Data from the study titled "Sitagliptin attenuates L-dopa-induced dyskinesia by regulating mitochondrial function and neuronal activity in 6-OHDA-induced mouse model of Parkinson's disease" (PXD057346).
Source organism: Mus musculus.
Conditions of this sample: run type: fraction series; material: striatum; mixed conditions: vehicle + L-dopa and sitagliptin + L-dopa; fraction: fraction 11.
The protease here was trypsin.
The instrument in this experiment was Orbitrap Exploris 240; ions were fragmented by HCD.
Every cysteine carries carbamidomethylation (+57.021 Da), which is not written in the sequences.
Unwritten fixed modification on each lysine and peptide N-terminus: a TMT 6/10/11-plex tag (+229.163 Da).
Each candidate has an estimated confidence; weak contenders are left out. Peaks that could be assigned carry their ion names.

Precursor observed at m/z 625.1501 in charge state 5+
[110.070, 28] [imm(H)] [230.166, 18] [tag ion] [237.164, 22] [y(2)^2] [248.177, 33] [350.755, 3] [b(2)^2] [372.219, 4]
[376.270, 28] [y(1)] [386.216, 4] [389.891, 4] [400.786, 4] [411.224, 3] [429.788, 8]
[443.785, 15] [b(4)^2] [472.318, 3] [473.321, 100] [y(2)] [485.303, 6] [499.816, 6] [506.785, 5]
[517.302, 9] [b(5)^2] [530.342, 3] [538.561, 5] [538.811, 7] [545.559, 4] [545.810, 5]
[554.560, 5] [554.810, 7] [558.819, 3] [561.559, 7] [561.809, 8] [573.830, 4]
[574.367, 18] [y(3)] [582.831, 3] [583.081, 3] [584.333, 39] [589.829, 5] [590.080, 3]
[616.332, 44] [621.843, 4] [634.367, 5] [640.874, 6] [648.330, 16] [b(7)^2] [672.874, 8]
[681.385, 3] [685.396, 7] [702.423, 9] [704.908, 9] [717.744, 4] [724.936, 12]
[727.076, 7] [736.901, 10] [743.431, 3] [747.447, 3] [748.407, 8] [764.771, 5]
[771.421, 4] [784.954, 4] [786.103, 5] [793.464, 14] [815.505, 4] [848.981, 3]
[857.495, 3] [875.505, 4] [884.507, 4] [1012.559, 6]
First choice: LKGEM[+15.9949]M[+15.9949]DLQHGSLFLKTPK (confidence 90%)
Precursor mass error: -22.7 ppm | Bond coverage: 7 of 18 | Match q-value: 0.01 | Taxon: Mus musculus | Neutral mass: 3120.714 Da